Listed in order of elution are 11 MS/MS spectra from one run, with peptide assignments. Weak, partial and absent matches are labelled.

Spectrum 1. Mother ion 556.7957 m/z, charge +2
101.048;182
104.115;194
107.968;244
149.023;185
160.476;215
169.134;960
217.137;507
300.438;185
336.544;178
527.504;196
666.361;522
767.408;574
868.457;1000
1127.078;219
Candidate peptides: {"LMTTGNNTVR[Label:13C(6)]": 0.90}
Ion assignments: y8 868.46 | y7 767.41 | y6 666.36 | a2 217.14

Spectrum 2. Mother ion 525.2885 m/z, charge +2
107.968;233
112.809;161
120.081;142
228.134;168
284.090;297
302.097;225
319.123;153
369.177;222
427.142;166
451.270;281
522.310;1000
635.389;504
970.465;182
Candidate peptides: {"EGDLIAAQAR[Label:13C(6)]": 0.90}
Ion assignments: y5 522.31 | y6 635.39 | b3-H2O 284.09 | y4 451.27 | b3 302.10

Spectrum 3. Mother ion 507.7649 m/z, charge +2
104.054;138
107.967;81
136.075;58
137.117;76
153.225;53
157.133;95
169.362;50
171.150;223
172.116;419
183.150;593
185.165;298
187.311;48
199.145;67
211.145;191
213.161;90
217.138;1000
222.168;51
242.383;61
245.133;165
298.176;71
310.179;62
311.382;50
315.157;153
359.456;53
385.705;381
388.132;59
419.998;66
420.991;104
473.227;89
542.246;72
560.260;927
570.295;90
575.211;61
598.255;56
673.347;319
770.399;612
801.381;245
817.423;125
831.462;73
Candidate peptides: {"MLPISGTC[Carbamidomethyl]K[Label:13C(6)15N(2)]": 0.99}
Ion assignments: a2 217.14 | y5 560.26 | y7 770.40 | LP-CO internal 183.15 | y7²⁺ 385.71 | y6 673.35 | LP internal 211.15 | b2 245.13 | y2 315.16 | imm M 104.05 | y4 473.23 | y1-H2O 137.12 | y5-H2O 542.25 | PIS internal 298.18

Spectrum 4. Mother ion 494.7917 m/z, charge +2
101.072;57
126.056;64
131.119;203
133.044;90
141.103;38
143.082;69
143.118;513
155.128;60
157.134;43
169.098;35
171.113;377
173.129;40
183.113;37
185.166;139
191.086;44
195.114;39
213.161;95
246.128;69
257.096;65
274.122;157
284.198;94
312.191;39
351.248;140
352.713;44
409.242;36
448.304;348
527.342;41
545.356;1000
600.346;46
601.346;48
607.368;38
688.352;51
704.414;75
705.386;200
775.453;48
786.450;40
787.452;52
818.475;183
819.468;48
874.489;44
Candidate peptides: {"AVLC[Carbamidomethyl]PPPVK[Label:13C(6)15N(2)]": 0.99}
Ion assignments: y5 545.36 | a2 143.12 | b2 171.11 | y4 448.30 | y6 705.39 | y7 818.48 | LC[Carbamidomethyl] internal 274.12 | y3 351.25 | VL-CO internal 185.17 | VL internal 213.16 | b3 284.20 | imm C(cam) 133.04 | LC[Carbamidomethyl]-CO internal 246.13 | y1 155.13 | PP internal 195.11

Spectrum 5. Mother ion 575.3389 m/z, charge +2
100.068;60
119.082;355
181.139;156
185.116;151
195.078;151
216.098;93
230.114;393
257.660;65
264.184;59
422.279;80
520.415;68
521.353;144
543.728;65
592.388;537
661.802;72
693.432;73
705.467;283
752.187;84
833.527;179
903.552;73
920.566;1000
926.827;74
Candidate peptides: {"TQSQLAVQIR[Label:13C(6)]": 0.99}
Ion assignments: y8 920.57 | y5 592.39 | b2 230.11 | y6 705.47 | y7 833.53 | y1 181.14 | y4 521.35 | QS internal 216.10 | y3 422.28 | y8-NH3 903.55

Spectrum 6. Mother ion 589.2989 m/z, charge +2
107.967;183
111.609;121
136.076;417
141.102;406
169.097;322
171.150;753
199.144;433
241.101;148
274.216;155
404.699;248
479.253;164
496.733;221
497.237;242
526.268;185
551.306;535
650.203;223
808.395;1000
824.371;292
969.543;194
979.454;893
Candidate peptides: {"VVGNPC[Carbamidomethyl]PIC[Carbamidomethyl]R[Label:13C(6)]": 0.60}
Ion assignments: y6 808.40 | y8 979.45 | a2 171.15 | y4 551.31 | b2 199.14 | y6²⁺ 404.70

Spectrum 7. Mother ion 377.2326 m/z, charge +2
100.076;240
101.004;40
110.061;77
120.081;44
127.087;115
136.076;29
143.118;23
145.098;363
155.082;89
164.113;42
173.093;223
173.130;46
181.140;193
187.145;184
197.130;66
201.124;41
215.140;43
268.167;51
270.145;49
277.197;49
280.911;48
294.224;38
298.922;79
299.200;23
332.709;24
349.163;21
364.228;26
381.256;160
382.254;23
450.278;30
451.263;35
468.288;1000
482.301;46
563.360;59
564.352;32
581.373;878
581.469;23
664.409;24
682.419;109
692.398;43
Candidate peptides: {"ATLSSIR[Label:13C(6)]": 0.99}
Ion assignments: y4 468.29 | y5 581.37 | a2 145.10 | b2 173.09 | y1 181.14 | TL-CO internal 187.15 | y3 381.26 | y6 682.42 | b2-H2O 155.08 | TL-H2O internal 197.13 | y5-H2O 563.36 | b3-H2O 268.17 | y2-NH3 277.20 | LS-CO internal 173.13 | TL internal 215.14 | y1-NH3 164.11 | LS internal 201.12 | y2 294.22 | y4-NH3 451.26 | y5-NH3 564.35 | y4-H2O 450.28 | y3-NH3 364.23 | y6-H2O²⁺ 332.71 | y6-H2O 664.41

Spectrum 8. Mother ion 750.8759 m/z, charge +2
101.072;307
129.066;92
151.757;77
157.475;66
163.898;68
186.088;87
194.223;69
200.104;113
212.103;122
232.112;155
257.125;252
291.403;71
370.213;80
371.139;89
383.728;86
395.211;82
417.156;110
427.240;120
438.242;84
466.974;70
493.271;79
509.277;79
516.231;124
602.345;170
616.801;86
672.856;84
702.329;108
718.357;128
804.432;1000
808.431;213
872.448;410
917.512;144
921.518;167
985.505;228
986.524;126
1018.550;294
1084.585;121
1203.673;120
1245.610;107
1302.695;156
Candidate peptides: {"AGQC[Carbamidomethyl]VIGLQM[Oxidation]GTNK[Label:13C(6)15N(2)]": 0.99}
Ion assignments: y8 872.45 | a2 101.07 | b3 257.13 | y9 985.51 | b5 516.23 | y10 1084.59 | y4 427.24 | b4 417.16 | y6 702.33 | b2 129.07 | y3 370.21 | y9²⁺ 493.27

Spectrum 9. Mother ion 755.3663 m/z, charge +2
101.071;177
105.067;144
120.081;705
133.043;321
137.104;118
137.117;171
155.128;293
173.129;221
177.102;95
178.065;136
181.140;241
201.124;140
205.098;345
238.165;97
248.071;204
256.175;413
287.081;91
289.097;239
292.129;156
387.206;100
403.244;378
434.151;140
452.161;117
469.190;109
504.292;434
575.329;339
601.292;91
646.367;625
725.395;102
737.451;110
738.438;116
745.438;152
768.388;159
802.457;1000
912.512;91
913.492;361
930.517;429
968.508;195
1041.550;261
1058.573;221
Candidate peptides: {"FGSC[Carbamidomethyl]QQGVAATFTK[Label:13C(6)15N(2)]": 0.99}
Ion assignments: y8 802.46 | imm F 120.08 | y6 646.37 | y4 504.29 | y9 930.52 | y2 256.18 | y3 403.24 | y9-NH3 913.49 | b2 205.10 | y5 575.33 | imm C(cam) 133.04 | y1 155.13 | y10-NH3 1041.55 | C[Carbamidomethyl]Q internal 289.10 | y10 1058.57 | SC[Carbamidomethyl] internal 248.07 | imm Q 101.07 | y1-H2O 137.12 | b3 292.13 | y7 745.44 | b4-H2O 434.15 | b4 452.16 | y2-H2O 238.17 | a2 177.10 | y11-NH3²⁺ 601.29 | y9-H2O 912.51

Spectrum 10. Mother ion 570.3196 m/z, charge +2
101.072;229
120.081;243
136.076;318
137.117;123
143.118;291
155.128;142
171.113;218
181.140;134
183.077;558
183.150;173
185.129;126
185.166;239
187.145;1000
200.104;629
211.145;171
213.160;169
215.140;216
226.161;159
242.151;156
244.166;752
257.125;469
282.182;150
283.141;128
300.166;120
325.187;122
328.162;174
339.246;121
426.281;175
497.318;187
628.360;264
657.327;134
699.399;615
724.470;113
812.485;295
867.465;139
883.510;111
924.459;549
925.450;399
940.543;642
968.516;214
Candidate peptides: {"AQGAIAMASIAK[Label:13C(6)15N(2)]": 0.99}
Ion assignments: y10 940.54 | b2 200.10 | y7 699.40 | b2-NH3 183.08 | b3 257.13 | y8 812.49 | y6 628.36 | imm Q 101.07 | y5 497.32 | y4 426.28 | b4 328.16 | y2 226.16 | GAI internal 242.15 | y1 155.13 | AI internal 185.13 | y1-H2O 137.12 | y3 339.25 | a4 300.17 | y9 883.51

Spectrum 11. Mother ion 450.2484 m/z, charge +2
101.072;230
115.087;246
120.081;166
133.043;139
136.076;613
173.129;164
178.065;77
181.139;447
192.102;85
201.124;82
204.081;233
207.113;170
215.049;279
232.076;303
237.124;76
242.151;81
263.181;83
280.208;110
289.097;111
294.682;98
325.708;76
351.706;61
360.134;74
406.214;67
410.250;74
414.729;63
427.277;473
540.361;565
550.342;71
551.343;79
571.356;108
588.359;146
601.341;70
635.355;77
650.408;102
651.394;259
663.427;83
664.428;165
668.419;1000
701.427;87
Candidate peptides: {"AC[Carbamidomethyl]QIFVR[Label:13C(6)]": 0.99}
Ion assignments: y5 668.42 | y4 540.36 | y3 427.28 | y1 181.14 | b2 232.08 | y5-NH3 651.39 | a2 204.08 | imm Q 101.07 | imm F 120.08 | imm C(cam) 133.04 | C[Carbamidomethyl]Q internal 289.10 | y2 280.21 | y2-NH3 263.18 | QI internal 242.15 | y3-NH3 410.25 | b3 360.13 | y6-NH3²⁺ 406.21 | y6²⁺ 414.73

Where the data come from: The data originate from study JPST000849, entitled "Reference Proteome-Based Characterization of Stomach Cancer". The biological material was derived from Homo sapiens. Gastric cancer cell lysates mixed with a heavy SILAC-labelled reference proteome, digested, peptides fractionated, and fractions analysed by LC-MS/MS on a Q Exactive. Proteins were cut into peptides with trypsin. Acquisition: HCD on Q Exactive.